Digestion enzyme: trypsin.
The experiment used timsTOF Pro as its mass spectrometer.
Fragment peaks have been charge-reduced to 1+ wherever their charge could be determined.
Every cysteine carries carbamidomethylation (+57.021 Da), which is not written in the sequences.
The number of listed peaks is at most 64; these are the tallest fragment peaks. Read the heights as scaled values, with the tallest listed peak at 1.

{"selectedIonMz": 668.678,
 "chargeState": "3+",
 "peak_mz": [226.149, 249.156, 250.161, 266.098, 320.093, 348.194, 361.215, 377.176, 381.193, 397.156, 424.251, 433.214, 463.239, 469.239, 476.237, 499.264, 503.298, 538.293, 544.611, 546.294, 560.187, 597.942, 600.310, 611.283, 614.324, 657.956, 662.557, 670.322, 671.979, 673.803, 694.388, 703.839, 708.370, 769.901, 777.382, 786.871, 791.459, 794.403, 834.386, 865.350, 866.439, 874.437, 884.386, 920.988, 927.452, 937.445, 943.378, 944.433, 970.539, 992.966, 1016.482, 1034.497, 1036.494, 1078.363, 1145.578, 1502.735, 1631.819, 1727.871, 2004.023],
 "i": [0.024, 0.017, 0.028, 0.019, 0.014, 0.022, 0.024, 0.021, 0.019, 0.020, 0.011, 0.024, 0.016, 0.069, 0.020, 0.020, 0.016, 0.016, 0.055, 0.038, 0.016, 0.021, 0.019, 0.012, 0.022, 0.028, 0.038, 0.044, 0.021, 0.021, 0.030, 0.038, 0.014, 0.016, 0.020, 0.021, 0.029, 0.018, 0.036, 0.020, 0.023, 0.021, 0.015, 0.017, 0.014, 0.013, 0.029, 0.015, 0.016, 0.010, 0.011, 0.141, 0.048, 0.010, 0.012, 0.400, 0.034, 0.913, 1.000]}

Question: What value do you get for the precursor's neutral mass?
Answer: The value is 2003.012 Da, the product of (m/z − 1.00728) and 3.

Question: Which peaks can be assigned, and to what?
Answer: 469.239 (internal KPEN) | 614.324 (y(16)^3) | 694.388 (internal PKPENK) | 920.988 (y(16)^2) | 937.445 (y(8)) | 970.539 (b(8)) | 1016.482 (y(9)-H2O) | 1034.497 (y(9)) | 1145.578 (y(10)-NH3) | 1502.735 (y(13)) | 1727.871 (y(15)) | 2004.023 (precursor)

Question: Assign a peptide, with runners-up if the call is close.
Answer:
- YIPKPENKPCSITDSVR: firm, 99%